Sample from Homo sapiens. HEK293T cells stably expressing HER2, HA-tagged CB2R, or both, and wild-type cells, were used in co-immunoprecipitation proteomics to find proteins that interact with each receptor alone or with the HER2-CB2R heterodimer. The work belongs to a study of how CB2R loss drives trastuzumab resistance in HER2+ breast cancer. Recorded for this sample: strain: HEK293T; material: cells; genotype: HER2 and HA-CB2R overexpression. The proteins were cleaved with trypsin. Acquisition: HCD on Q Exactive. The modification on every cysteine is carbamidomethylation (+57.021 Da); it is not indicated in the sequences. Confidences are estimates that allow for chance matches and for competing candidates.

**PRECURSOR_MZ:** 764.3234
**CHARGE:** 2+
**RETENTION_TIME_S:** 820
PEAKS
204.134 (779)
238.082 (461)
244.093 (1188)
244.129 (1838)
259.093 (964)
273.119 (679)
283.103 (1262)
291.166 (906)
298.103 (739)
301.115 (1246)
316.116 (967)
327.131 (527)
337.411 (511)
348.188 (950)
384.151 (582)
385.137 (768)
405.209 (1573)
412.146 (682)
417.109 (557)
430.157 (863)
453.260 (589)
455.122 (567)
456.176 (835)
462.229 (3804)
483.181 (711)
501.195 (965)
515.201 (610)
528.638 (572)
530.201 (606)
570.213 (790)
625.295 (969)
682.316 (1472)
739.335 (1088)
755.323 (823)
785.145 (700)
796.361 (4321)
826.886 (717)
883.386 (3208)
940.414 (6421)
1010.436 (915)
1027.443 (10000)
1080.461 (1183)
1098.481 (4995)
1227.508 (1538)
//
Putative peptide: GGGEEASGSGGGYGGGSGK [almost certain, 99%]
Elemental formula: C59H90N20O28; Theoretical neutral mass: 1526.6233 Da; Precursor error: +5.8 ppm; Intensity explained: 79%; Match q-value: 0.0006; Source protein: Keratin, type I cytoskeletal 9 (KRT9, P35527); Residues: 601-619; Precursor neutral mass: 1526.632 Da; Specificity: one end was not made by the enzyme
Fragment matches: [(204.13, "y2"), (244.09, "int. GGE"), (259.09, "int. EE"), (273.12, "a4"), (283.10, "b4-H2O"), (291.17, "y3"), (298.10, "int. GEE-H2O"), (301.12, "b4"), (316.12, "int. GEE"), (348.19, "y4"), (405.21, "y5"), (412.15, "b5-H2O"), (430.16, "b5"), (462.23, "y6"), (483.18, "b6-H2O"), (501.20, "b6"), (570.21, "b7-H2O"), (625.30, "y7"), (682.32, "y8"), (739.34, "y9"), (796.36, "y10"), (883.39, "y11"), (940.41, "y12"), (1027.44, "y13"), (1080.46, "y14-H2O"), (1098.48, "y14")]